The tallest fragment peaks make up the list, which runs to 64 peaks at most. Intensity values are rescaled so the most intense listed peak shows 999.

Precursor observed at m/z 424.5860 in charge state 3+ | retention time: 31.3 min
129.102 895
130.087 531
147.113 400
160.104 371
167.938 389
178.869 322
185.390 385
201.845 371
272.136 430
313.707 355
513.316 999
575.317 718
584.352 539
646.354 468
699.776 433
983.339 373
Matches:
1. DRLKIAAANATK 0.99
Chemical formula: C54H98N18O17
Calculated monoisotopic mass: 1270.7357 Da
Error: +0.3 ppm
Explained intensity: 65%
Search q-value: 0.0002
Protein: THO complex subunit 2 (LOC113508377, A0A7E5X1X0)
Position in protein: 900-911
Fragment annotation:
129.102 y1-18
130.087 y1-17
147.113 y1
160.104 y3(2+)
272.136 b2
313.707 b5(2+)
513.316 b4
575.317 y6
646.354 y7

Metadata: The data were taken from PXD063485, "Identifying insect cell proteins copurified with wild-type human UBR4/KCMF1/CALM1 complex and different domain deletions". In terms of species, the sample is from Trichoplusia ni. The sample: strain: High Five cells; material: purified recombinant human UBR4/KCMF1/CALM1 complex with copurified insect proteins; extract: HisTrap affinity and size-exclusion purification. Enzyme: Asp-N. Instrument used: Orbitrap Exploris 480. Fragmentation used: HCD.